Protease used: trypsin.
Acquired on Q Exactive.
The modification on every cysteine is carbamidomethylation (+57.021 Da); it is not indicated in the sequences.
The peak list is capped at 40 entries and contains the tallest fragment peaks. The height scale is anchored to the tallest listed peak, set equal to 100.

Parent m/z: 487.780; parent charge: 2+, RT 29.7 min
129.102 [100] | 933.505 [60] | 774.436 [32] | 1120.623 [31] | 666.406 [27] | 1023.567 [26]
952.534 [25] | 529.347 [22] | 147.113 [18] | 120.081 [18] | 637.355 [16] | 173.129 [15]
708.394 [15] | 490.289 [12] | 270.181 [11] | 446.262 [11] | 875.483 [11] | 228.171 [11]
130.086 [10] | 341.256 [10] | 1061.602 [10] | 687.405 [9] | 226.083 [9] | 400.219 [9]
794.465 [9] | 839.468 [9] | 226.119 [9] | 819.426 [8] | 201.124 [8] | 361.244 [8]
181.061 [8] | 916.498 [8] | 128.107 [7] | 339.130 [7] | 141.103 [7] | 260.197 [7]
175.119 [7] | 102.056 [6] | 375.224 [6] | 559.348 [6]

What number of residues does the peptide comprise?
It contains 10 residues.

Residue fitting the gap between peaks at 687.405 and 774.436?
Observed 87.031, residue mass 87.032, matched to serine (S).

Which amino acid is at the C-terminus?
Lysine, K.

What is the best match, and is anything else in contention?
VTSGAIAIDK
Assignment confidence: 0.99

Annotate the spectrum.
147.113 y1, 375.224 y3, 446.262 y4, 559.348 y5, 687.405 y7, 774.436 y8, 875.483 y9, 201.124 b2, 129.102 y1-H2O, 130.086 y1-NH3, 173.129 a2
Likely interfering peptide: VKIPAGTQHGALIR [z=3] - 175.119 y1, 228.171 b2, 341.256 b3, 529.347 y5, 666.406 y6, 794.465 y7, 952.534 y9, 1023.567 y10, 1120.623 y11